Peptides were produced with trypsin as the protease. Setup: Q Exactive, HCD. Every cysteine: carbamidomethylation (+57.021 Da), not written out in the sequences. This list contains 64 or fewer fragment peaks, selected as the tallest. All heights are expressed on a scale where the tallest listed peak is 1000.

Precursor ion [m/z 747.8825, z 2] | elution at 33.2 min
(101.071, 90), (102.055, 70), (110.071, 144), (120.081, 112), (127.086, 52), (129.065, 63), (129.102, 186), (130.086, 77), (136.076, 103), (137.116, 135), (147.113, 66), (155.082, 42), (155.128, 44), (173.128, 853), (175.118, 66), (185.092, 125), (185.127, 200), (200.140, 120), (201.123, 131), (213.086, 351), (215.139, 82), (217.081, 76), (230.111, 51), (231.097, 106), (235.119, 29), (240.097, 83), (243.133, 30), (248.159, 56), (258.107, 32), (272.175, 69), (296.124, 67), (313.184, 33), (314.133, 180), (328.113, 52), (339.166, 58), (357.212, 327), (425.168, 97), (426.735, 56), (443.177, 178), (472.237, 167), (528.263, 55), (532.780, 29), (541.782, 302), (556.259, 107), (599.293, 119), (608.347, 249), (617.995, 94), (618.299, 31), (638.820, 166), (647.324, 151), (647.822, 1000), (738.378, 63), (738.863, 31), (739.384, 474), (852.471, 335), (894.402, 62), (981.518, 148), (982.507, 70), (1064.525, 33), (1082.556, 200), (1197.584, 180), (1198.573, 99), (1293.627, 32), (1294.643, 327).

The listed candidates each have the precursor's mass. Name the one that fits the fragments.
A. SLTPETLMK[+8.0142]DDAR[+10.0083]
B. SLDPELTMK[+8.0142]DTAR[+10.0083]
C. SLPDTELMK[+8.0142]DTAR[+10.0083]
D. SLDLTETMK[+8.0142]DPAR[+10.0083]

C - SLPDTELMK[+8.0142]DTAR[+10.0083].

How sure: 99%
Matched peaks: imm. E = 102.055; a2+ = 173.128; int PD-CO = 185.092; y1+ = 185.127; b2+ = 201.123; int PD = 213.086; int EL-CO = 215.139; int DT = 217.081; int TE = 231.097; int EL = 243.133; int PDT-H2O = 296.124; int PDT = 314.133; y3+ = 357.212; y7++ = 426.735; int PDTE = 443.177; y4+ = 472.237; y9-H2O++ = 532.780; y9++ = 541.782; int PDTEL = 556.259; y10++ = 599.293; y5+ = 608.347; y11-H2O++ = 638.820; y11++ = 647.822; y6+ = 739.384; y7+ = 852.471; y8+ = 981.518; y9+ = 1082.556; y10+ = 1197.584; y11+ = 1294.643